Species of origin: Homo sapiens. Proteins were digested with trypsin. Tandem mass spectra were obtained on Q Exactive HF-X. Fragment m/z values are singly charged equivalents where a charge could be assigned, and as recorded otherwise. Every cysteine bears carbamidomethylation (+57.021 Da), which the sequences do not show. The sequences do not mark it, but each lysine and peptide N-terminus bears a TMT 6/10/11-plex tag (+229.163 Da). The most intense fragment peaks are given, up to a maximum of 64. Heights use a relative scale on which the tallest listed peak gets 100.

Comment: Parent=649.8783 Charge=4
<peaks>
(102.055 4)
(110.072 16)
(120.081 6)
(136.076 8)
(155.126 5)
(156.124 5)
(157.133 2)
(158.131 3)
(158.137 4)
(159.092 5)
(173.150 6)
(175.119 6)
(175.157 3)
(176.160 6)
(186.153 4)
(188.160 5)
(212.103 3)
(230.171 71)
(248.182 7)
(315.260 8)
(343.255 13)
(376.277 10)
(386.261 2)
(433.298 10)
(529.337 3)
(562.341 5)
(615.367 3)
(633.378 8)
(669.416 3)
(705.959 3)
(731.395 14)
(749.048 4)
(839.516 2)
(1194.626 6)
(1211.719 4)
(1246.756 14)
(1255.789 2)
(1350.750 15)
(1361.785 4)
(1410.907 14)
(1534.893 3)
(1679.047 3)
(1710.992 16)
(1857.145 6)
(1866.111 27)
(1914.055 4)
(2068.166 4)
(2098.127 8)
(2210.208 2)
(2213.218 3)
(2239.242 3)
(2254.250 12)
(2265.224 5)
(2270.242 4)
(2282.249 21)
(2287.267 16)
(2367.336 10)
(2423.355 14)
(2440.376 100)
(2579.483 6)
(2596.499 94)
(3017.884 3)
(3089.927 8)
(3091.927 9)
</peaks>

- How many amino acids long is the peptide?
  The peptide has 14 residues.

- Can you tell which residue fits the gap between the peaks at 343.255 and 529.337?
  The two peaks differ by 186.082; this matches tryptophan (W), residue mass 186.079.

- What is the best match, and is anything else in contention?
  LWSDFKDQQKAEGK
Certainty: high

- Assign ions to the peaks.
  m/z 102.055: imm E
m/z 120.081: imm F
m/z 159.092: imm W
m/z 230.171: whole tag
m/z 315.260: a1
m/z 343.255: b1
m/z 376.277: y1
m/z 433.298: y2
m/z 529.337: b2
m/z 562.341: y3
m/z 615.367: y4-H2O
m/z 633.378: y4
m/z 731.395: b4
m/z 1246.756: y7
m/z 1350.750: b7
m/z 1361.785: y8
m/z 1866.111: y10
m/z 2068.166: y12
m/z 2254.250: y13
m/z 2596.499: precursor

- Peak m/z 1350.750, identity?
  At m/z 1350.750 the ion is b7, which denotes the first 7 residues (LWSDFKD), charge 1+.

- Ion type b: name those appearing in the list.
  b1, b2, b4 and b7.